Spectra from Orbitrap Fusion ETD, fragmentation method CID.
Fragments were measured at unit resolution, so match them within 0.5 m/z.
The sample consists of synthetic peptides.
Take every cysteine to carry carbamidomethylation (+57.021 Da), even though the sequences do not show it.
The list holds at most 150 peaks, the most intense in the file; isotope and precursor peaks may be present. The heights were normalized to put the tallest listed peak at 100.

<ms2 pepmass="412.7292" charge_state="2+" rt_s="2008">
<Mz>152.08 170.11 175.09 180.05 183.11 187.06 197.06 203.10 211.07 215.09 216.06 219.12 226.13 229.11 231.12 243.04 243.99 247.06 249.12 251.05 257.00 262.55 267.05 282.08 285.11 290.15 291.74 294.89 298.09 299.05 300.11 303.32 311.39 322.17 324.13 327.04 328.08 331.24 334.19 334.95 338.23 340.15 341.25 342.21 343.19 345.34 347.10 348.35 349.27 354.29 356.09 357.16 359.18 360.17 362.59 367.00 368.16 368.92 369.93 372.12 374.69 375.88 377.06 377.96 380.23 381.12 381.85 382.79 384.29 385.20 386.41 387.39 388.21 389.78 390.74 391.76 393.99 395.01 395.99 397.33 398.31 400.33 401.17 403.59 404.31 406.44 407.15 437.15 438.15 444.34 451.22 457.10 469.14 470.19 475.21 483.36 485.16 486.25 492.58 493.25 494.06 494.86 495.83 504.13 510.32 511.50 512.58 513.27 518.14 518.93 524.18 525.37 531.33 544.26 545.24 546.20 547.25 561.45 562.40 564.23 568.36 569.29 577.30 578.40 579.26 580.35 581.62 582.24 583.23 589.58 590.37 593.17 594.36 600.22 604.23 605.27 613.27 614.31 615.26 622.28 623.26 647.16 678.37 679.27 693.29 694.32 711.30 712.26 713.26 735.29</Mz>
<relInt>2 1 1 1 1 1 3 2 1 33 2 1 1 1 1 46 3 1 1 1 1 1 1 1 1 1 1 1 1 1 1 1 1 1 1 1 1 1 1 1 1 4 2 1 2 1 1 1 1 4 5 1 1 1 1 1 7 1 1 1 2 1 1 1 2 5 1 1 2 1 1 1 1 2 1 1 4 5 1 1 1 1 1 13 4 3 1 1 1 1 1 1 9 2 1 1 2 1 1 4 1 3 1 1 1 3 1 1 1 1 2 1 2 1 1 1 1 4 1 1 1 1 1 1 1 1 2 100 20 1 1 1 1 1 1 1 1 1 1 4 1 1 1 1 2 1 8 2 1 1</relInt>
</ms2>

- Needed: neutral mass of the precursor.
  The m/z less the proton mass (1.00728), all multiplied by 2, is 823.444 Da.

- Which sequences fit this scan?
  #1 LELEHLA	99%

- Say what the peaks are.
  340.15: y3 | 469.14: y4 | 582.24: y5 | 711.30: y6 | 243.04: b2 | 622.28: b5 | 215.09: a2 | 403.59: p-H2O^2 | 470.19: y4 isotope | 583.23: y5 isotope | 623.26: b5 isotope | 712.26: y6 isotope

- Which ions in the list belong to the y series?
  y3, y4, y5 and y6.

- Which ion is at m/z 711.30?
  The ion observed at m/z 711.30 is y6. It represents the last 6 residues (ELEHLA), charge 1+.